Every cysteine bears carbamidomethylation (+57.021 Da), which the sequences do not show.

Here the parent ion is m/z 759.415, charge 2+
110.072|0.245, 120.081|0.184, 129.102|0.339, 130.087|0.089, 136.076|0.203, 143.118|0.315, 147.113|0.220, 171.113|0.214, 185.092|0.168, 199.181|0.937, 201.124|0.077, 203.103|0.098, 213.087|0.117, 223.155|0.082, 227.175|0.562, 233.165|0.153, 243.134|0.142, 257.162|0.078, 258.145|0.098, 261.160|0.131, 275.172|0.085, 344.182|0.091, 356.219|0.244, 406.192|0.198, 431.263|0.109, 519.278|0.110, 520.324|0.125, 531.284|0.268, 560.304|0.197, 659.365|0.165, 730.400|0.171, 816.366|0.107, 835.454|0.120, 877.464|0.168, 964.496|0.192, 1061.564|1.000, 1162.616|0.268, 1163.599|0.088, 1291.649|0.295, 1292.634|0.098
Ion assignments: y1 147.113 | y4 431.263 | y5 560.304 | y6 659.365 | y7 730.400 | y8 877.464 | y9 964.496 | y10 1061.564 | y10++ 531.284 | y11 1162.616 | y12 1291.649 | b2 227.175 | b3 356.219 | y1-H2O 129.102 | y1-NH3 130.087 | a2 199.181 | AV-CO internal 143.118 | AV internal 171.113 | PS internal 185.092 | LE internal 243.134 | LET internal 344.182 | imm F 120.081
Shortlist:
* ILETPSFAVENAVK | 0.99
Modified residues: none; Chemical formula: C69H112N16O22; Theoretical neutral mass: 1516.8137 Da; Explained intensity: 74%; Backbone bonds with an ion: 10 of 13; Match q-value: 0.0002; From protein: Na/Pi-cotransporter II-like protein (ANACAC_02645, B0MGD4)

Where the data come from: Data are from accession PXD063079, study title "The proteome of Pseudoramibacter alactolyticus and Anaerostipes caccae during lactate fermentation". Species listed for the study: Anaerostipes caccae and Pseudoramibacter alactolyticus. Recorded for this sample: material: cells; time: mid-exponential phase. Digest: trypsin. These are HCD spectra acquired on Q Exactive.